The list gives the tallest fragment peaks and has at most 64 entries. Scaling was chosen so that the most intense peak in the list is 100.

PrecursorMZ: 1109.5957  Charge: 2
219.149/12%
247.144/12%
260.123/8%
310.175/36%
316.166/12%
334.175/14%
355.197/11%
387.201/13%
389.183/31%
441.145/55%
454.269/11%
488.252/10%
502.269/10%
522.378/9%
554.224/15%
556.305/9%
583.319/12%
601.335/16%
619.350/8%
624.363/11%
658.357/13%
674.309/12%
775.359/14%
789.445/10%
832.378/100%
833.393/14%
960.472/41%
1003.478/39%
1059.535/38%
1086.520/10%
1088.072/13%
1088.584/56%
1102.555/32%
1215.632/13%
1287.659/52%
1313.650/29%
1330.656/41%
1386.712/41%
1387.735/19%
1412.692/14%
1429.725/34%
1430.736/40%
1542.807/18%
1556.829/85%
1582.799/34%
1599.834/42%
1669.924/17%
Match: VFSATLGLVDIVK(carb)GTNSYYK
P(correct): 0.99
Chemical formula: C102H160N24O31 | Monoisotopic mass: 2217.1681 Da | Precursor error: +3.9 ppm | Share of listed intensity explained: 50% | Cleavages seen: 13 of 19 | Protein's organism: Homo sapiens | Residues the ladder does not order: V1-F2, A4-L6, N16-Y18, Y19-K20
Peak annotations: y2 310.175 | y5 674.309 | y6 775.359 | y7 832.378 | y8 1003.478 | y9 1102.555 | y10 1215.632 | y11 1330.656 | y12 1429.725 | y13 1542.807 | y14 1599.834 | b2 247.144 | b3 334.175 | b6 619.350 | b8 789.445 | y12-NH3 1412.692 | y14-NH3 1582.799 | b3-H2O 316.166 | b4-H2O 387.201 | b5-H2O 488.252 | b6-H2O 601.335 | b7-H2O 658.357 | a2 219.149 | internal-SAT 260.123 | y12 iso1 1430.736

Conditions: Sample from Homo sapiens. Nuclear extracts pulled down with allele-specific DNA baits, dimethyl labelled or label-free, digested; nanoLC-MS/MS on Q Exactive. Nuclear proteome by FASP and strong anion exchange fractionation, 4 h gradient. Sample details: strain: LoVo. Peptides were generated by digestion with trypsin. Fragment ions were generated by HCD.